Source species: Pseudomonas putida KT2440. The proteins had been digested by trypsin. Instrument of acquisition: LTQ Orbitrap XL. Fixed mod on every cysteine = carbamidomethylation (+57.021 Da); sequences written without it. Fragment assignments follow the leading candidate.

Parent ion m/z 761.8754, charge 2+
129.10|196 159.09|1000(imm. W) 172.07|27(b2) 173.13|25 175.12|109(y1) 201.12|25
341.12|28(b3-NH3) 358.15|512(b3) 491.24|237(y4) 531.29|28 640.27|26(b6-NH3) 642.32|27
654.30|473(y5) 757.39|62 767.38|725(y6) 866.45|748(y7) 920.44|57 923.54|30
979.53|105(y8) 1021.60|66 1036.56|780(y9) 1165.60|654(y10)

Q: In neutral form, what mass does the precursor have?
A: The calculation (m/z − 1.00728) × 2 returns 1521.736 Da.

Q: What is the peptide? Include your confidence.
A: NGWEGLVIYGCVR (99%)

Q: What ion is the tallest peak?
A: Identity of m/z 159.09: imm. W - the immonium ion of tryptophan.

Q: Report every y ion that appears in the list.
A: y1, y4, y5, y6, y7, y8, y9 and y10.

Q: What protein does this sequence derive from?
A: Putative 4-hydroxy-4-methyl-2-oxoglutarate aldolase (PP_2084, Q88L51), residues 86 to 98.

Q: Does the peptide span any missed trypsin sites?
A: There are none.